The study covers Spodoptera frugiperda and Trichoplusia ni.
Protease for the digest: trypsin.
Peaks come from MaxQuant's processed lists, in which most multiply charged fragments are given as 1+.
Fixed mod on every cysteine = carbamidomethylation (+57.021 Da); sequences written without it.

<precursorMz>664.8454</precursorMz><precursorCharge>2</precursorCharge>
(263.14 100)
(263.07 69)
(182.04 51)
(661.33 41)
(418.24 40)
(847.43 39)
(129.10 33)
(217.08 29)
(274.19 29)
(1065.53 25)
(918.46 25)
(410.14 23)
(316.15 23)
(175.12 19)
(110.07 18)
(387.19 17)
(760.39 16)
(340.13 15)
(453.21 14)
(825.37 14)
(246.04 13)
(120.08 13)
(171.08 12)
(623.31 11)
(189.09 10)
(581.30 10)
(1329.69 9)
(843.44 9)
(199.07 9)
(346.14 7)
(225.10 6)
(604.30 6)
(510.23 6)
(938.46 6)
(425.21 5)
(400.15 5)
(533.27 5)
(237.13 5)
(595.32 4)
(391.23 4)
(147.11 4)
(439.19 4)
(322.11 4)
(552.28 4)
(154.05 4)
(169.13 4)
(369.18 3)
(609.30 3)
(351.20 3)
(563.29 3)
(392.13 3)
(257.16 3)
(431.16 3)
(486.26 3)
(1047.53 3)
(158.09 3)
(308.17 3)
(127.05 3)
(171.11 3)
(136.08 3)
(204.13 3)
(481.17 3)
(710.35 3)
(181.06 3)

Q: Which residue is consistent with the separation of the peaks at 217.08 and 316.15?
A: The residue mass of valine (V) is 99.07, which matches the gap of 99.07.

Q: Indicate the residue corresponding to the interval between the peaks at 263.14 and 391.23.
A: The gap amounts to 128.09; the matching residue is lysine (K) at residue mass 128.09.

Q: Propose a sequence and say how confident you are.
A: SEVAVHSDIKPF [confident, 99%]

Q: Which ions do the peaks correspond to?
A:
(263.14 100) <y(2)>
(263.07 69) <?>
(182.04 51) <?>
(661.33 41) <?>
(418.24 40) <?>
(847.43 39) <?>
(129.10 33) <?>
(217.08 29) <b(2)>
(274.19 29) <?>
(1065.53 25) <?>
(918.46 25) <?>
(410.14 23) <?>
(316.15 23) <b(3)>
(175.12 19) <?>
(110.07 18) <imm(H)>
(387.19 17) <b(4)>
(760.39 16) <?>
(340.13 15) <int(HSD)>
(453.21 14) <int(HSDI)>
(825.37 14) <b(8)>
(246.04 13) <?>
(120.08 13) <imm(F)>
(171.08 12) <?>
(623.31 11) <b(6)>
(189.09 10) <a(2)>
(581.30 10) <?>
(1329.69 9) <?>
(843.44 9) <y(7)>
(199.07 9) <b(2)-H2O>
(346.14 7) <?>
(225.10 6) <?>
(604.30 6) <?>
(510.23 6) <?>
(938.46 6) <b(9)>
(425.21 5) <?>
(400.15 5) <?>
(533.27 5) <?>
(237.13 5) <?>
(595.32 4) <a(6)>
(391.23 4) <y(3)>
(147.11 4) <?>
(439.19 4) <int(VHSD)>
(322.11 4) <?>
(552.28 4) <?>
(154.05 4) <?>
(169.13 4) <?>
(369.18 3) <b(4)-H2O>
(609.30 3) <?>
(351.20 3) <?>
(563.29 3) <?>
(392.13 3) <?>
(257.16 3) <?>
(431.16 3) <?>
(486.26 3) <b(5)>
(1047.53 3) <?>
(158.09 3) <?>
(308.17 3) <int(AVH)>
(127.05 3) <?>
(171.11 3) <?>
(136.08 3) <?>
(204.13 3) <?>
(481.17 3) <?>
(710.35 3) <b(7)>
(181.06 3) <?>

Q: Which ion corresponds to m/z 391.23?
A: The m/z 391.23 peak is y(3), meaning the last 3 residues (KPF), charge 1+.